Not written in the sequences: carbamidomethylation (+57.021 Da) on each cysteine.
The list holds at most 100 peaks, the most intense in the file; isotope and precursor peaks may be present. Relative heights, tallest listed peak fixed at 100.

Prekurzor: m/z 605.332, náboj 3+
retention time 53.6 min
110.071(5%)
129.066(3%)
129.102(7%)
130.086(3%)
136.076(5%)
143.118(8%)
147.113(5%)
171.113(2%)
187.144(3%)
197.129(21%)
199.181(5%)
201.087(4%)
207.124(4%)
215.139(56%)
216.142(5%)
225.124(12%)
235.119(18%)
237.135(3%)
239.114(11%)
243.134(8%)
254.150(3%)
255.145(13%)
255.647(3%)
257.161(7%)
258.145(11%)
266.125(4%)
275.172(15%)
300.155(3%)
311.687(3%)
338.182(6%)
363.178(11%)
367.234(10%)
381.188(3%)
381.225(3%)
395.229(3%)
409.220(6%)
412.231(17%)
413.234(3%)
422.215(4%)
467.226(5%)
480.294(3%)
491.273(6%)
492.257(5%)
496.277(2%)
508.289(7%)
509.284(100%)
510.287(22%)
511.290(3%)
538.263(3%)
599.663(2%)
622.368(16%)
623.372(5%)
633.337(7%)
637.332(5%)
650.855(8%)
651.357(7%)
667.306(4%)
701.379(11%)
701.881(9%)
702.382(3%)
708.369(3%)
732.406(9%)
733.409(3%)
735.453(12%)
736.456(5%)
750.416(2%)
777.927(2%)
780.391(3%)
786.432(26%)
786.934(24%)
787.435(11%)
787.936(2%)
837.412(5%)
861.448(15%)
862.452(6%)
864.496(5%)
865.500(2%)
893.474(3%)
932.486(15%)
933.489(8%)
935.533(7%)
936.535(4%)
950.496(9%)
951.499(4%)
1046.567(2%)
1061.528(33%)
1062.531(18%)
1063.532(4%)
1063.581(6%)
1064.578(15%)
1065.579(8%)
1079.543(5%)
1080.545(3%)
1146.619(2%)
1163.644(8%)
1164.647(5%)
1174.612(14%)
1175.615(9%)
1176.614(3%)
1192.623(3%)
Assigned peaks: 147.113 is y1 | 275.172 is y2 | 412.231 is y3 | 509.284 is y4 | 255.145 is y4++ | 622.368 is y5 | 311.687 is y5++ | 735.453 is y6 | 864.496 is y7 | 935.533 is y8 | 1064.578 is y9 | 1163.644 is y10 | 650.855 is y11++ | 701.379 is y12++ | 786.432 is y14++ | 243.134 is b2 | 300.155 is b3 | 750.416 is b7 | 950.496 is b9 | 1079.543 is b10 | 1192.623 is b11 | 129.102 is y1-H2O | 130.086 is y1-NH3 | 257.161 is y2-H2O | 258.145 is y2-NH3 | 491.273 is y4-H2O | 492.257 is y4-NH3 | 1046.567 is y9-H2O | 1146.619 is y10-NH3 | 225.124 is b2-H2O | 395.229 is b4-H2O | 496.277 is b5-H2O | 633.337 is b6-H2O | 732.406 is b7-H2O | 861.448 is b8-H2O | 932.486 is b9-H2O | 1061.528 is b10-H2O | 1174.612 is b11-H2O | 215.139 is a2 | 599.663 is precursor-NH3+++ | 143.118 is internal-LG-CO | 171.113 is internal-LG | 201.087 is internal-EA | 207.124 is internal-PH-CO | 235.119 is internal-PH | 237.135 is internal-HV | 239.114 is internal-TH | 266.125 is internal-HQ | 338.182 is internal-THV | 363.178 is internal-PHQ | 409.220 is internal-GITH | 467.226 is internal-THVE | 110.071 is immonium H | 216.142 is a2 13C | 255.647 is y4++ 13C | 413.234 is y3 13C | 510.287 is y4 13C | 511.290 is y4 13C2 | 623.372 is y5 13C | 651.357 is y11++ 13C | 701.881 is y12++ 13C | 702.382 is y12++ 13C2 | 733.409 is b7-H2O 13C | 736.456 is y6 13C | 786.934 is y14++ 13C | 787.435 is y14++ 13C2 | 787.936 is y14++ 13C3 | 862.452 is b8-H2O 13C | 865.500 is y7 13C | 933.489 is b9-H2O 13C | 936.535 is y8 13C | 951.499 is b9 13C | 1062.531 is b10-H2O 13C | 1063.532 is b10-H2O 13C2 | 1065.579 is y9 13C | 1080.545 is b10 13C | 1164.647 is y10 13C | 1175.615 is b11-H2O 13C | 1176.614 is b11-H2O 13C2
Best match: ELGITHVEAELLPHQK, high, 99%
Modifications: none | Theoretical neutral mass: 1812.9734 Da | Backbone bonds with an ion: 14 of 15 | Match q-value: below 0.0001 | Precursor neutral mass: 1812.974 Da | Order not fixed by the main ion series: E1-L2

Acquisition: Species in the dataset: Sulfurospirillum multivorans and Sulfurospirillum cavolei NBRC 109482. Experimental condition: material: cells; extract: crude extract, short SDS gel cleanup. Enzymatic digestion was performed using trypsin. Peptides were fragmented with HCD and the spectra were recorded on Orbitrap Fusion.